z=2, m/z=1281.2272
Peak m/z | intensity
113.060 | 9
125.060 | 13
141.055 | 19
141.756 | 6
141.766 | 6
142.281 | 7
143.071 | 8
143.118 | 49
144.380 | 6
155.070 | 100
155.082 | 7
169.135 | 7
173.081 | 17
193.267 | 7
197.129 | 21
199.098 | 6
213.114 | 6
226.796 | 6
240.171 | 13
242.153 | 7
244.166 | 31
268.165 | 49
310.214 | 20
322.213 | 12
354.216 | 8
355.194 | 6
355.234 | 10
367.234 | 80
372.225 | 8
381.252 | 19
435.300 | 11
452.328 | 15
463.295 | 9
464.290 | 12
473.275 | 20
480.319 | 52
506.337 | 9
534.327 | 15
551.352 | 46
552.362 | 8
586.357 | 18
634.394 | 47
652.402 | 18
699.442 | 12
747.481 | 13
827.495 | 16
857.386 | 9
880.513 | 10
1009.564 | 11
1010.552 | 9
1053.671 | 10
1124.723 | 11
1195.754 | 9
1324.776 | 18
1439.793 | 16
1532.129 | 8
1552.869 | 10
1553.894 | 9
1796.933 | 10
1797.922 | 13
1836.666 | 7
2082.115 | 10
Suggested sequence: [+57.0215]-LPVIATLDELDEAALIQILTQPK
Match confidence: 0.75
Alternative assignments: none
Matched peaks: a1 143.118, PV-CO internal 169.135, PV internal 197.129, a2 240.171, y2 244.166, b2 268.165, PVI internal 310.214, y3-H2O 354.216, y3-NH3 355.194, LIQ internal 355.234, b3 367.234, y3 372.225, PVIA internal 381.252, y4 473.275, b4 480.319, b5 551.352, y5 586.357, b6-H2O 634.394, b6 652.402, y6 699.442, b7-H2O 747.481, y7 827.495, b8 880.513, b9 1009.564, y9 1053.671, y10 1124.723, y11 1195.754, y12 1324.776, y13 1439.793, y14 1552.869, y16 1796.933, y16 isotope 1797.922, y19 2082.115

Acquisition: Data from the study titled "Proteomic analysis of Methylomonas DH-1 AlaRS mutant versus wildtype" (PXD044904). The specimen is from Methylomonas sp. The sample: strain: DH-1; material: cells; medium: nitrate mineral salts medium with 20% methane. The sample was digested using trypsin. Spectra from Q Exactive Plus, fragmentation method HCD.